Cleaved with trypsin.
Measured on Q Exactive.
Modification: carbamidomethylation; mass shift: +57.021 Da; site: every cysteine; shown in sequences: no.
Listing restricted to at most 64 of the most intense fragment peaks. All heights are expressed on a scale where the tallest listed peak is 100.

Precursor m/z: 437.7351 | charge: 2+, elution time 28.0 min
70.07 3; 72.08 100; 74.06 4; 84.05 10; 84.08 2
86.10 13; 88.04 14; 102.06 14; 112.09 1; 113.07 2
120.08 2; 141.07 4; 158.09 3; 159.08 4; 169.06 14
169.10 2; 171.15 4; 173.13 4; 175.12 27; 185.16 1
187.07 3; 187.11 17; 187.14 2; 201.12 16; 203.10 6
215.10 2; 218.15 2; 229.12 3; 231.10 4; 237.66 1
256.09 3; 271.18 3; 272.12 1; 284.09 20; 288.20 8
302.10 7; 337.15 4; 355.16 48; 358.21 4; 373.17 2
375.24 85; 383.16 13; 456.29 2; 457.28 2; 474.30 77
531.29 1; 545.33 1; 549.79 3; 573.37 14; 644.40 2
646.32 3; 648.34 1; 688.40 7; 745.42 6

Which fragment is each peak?
y1 +R (175.12), y2 +I (288.20), y3 +S (375.24), y4 +V (474.30), y4^2+ (237.66), y5 +V (573.37), y6 +D (688.40), y7 +G (745.42), b2 +EG (187.07), b3 +D (302.10), y1-NH3 (158.09), y2-NH3 (271.18), y3-NH3 (358.21), y4-H2O (456.29), y4-NH3 (457.28), b2-H2O (169.06), b3-H2O (284.09), b4-H2O (383.16), a1 (102.06), a2 (159.08), int(VS-H2O) (169.10), int(SI-CO) (173.13), int(VS) (187.11), int(SI) (201.12), int(DV) (215.10), int(GDV) (272.12), imm(V) (72.08), imm(E-H2O) (84.05), imm(L/I) (86.10), imm(D) (88.04), imm(R-NH3) (112.09)

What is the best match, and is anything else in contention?
EGDVVSIR
Conf.: confident, 99%

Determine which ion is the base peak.
m/z 72.08 is imm(V): the immonium ion of valine.